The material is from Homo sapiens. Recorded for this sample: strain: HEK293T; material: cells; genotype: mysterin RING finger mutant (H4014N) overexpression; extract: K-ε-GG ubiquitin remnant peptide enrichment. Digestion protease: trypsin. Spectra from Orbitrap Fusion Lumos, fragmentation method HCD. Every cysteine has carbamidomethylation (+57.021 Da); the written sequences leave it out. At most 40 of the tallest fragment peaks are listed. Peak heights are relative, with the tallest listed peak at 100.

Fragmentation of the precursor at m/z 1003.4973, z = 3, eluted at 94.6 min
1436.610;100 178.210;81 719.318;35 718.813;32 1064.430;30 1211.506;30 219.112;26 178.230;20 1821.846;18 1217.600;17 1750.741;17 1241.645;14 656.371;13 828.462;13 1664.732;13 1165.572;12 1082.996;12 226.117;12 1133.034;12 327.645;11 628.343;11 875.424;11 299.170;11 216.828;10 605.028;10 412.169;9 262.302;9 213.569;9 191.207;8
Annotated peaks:
b2 219.112
int PQ 226.117
b7-H2O 656.371
y11++ 718.813
y11++ isotope 719.318
y8 1064.430
y18++ 1082.996
y9 1211.506
y21++ 1217.600
y11 1436.610
y15 1750.741
Putative IDs:
- FALGSVVAVTK(+114.04)ASGGLPQFGDEYDFYR, probability 90%
Modifications: a diglycine remnant of ubiquitin on K11 | Formula: C138H202N34O42 | Theoretical neutral mass: 3007.4716 Da | Error: -0.5 ppm | Share of listed intensity explained: 53% | Cleavages seen: 7 of 26 | Order not shown by the fragments: F1-A2, L3-V6, V7-V9, T10-A12, S13-L16, P17-Q18, G20-R27